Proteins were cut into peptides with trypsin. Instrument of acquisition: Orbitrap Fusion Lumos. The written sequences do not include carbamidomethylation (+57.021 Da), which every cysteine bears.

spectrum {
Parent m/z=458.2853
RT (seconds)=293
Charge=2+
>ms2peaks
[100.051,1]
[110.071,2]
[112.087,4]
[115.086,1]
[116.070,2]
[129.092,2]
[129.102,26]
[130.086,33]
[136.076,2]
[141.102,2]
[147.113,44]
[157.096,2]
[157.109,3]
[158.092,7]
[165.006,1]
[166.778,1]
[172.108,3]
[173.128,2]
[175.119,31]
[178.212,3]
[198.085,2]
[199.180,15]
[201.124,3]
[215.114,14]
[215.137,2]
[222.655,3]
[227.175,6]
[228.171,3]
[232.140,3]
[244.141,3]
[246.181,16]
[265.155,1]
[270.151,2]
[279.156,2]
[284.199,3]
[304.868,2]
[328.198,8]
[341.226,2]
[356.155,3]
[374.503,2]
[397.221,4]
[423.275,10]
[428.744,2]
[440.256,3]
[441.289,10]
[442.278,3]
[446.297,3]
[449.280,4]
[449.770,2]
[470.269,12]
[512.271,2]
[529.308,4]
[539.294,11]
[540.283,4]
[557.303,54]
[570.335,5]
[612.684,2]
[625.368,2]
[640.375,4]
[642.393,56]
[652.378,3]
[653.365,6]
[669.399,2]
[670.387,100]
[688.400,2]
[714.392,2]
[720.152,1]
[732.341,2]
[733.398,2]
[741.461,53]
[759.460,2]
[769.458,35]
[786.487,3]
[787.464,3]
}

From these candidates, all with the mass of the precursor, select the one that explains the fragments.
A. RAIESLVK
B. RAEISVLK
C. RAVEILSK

A
In terms of matched b and y ions, the counts are 10 for A, 7 for B and 3 for C.

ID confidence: almost certain, 99%
Fragment matches: imm(R-NH3) at 112.09; y1-H2O at 129.10; y1-NH3 at 130.09; y1 at 147.11; int SL-CO at 173.13; int SL at 201.12; y4-NH3++ at 215.14; y2-H2O at 228.17; y2 at 246.18; b5-H2O++ at 270.15; b5++ at 279.16; b3 at 341.23; a4 at 442.28; y4 at 446.30; parent-H2O++ at 449.28; parent-NH3++ at 449.77; b4 at 470.27; a5 at 529.31; b5-H2O at 539.29; b5 at 557.30; a6 at 642.39; b6-H2O at 652.38; b6-NH3 at 653.37; b6 at 670.39; a7 at 741.46; y7 at 759.46; b7 at 769.46